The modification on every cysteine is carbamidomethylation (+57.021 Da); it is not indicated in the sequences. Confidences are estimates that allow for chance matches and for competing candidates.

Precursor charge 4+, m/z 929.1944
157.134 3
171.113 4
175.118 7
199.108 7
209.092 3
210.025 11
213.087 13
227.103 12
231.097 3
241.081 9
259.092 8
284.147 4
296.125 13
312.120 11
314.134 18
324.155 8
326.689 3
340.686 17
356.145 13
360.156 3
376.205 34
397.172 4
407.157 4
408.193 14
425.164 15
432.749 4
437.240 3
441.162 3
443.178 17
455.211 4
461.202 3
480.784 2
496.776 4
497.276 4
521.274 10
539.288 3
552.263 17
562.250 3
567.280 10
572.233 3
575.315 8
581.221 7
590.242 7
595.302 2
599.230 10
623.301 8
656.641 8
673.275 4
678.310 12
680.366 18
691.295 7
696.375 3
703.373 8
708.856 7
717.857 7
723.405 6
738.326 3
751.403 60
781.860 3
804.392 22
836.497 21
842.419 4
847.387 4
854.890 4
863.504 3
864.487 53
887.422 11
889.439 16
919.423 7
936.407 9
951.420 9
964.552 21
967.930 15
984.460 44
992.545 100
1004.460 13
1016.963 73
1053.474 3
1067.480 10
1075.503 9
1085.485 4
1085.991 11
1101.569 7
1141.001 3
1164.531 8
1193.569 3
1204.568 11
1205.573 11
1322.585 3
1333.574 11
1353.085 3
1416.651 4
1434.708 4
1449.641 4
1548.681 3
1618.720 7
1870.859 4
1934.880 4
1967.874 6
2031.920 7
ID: RHCILAIQPDTEFTPPELDASSFHM[Oxidation]GPELCTK
Certainty: 90%
Not ruled out: -
Modified residues: oxidation on M25 | Bonds covered: 15 of 31 | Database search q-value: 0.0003 | Measured neutral mass: 3712.748 Da | Residues whose order the peaks leave open: R1-I4, P9-E12, F13-T14, L18-S21, S22-H24, G26-E28, C30-K32
Ion assignments: 408.193 = y3 +CTK; 521.274 = y4 +L; 804.392 = y7 +GPE; 951.420 = y8 +M[Oxidation]; 1322.585 = y11 +SFH; 854.890 = y15++; 919.423 = y16++ +E; 1934.880 = y17 +P; 967.930 = y17++; 2031.920 = y18 +P; 567.280 = b4; 284.147 = b4++; 680.366 = b5 +L; 340.686 = b5++; 751.403 = b6 +A; 376.205 = b6++; 864.487 = b7 +I; 432.749 = b7++; 992.545 = b8 +Q; 496.776 = b8++; 1434.708 = b12; 717.857 = b12++; 1870.859 = y17-CH4SO; 1353.085 = y24-NH3++; 1416.651 = y25-H2O++; 708.856 = b12-H2O++; 539.288 = a4; 723.405 = a6; 836.497 = a7; 964.552 = a8; 296.125 = internal PDT-H2O; 314.134 = internal PDT; 324.155 = internal PPE; 437.240 = internal PPEL; 443.178 = internal PDTE; 455.211 = internal PELD; 552.263 = internal PPELD; 590.242 = internal PDTEF; 623.301 = internal PPELDA; 691.295 = internal PDTEFT; 497.276 = b8++ isotope

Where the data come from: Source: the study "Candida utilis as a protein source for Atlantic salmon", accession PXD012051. The sample was obtained from Salmo salar. Sample details: material: blood plasma. Cleavage enzyme: trypsin. Instrument of acquisition: Q Exactive.